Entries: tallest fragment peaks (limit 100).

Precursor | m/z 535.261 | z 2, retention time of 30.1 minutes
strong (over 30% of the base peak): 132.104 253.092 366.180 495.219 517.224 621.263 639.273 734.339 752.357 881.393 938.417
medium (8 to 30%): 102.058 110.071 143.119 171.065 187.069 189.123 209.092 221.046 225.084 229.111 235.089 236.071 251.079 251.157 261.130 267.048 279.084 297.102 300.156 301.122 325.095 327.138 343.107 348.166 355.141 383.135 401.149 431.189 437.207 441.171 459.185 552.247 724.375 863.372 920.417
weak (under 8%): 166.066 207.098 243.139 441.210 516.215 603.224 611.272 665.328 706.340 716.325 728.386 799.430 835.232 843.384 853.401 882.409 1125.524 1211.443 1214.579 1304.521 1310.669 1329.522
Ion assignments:
110.07	H immonium
132.10	y1
187.07	EG internal
189.12	y2
253.09	b2
300.16	y3-H2O
348.17	b3-H2O
366.18	b3
441.21	b8++
495.22	b4
552.25	b5
621.26	b6-H2O
639.27	b6
734.34	b7-H2O
752.36	b7
799.43	y8-H2O
853.40	a8
863.37	b8-H2O
881.39	b8
920.42	b9-H2O
938.42	b9
Putative IDs:
1. DHIEGSLEGL | very high, 99%
Mods: none | Formula: C45H72N12O18 | Calculated mass: 1068.5088 Da | Intensity explained: 53% | Bond coverage: 8 of 9 | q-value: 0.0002 | Observed mass: 1068.507 Da

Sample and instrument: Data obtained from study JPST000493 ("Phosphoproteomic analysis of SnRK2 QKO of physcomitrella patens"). Sample details: organism: Physcomitrella patens. Digestion protease: trypsin. Mass spectrometer: TripleTOF 5600.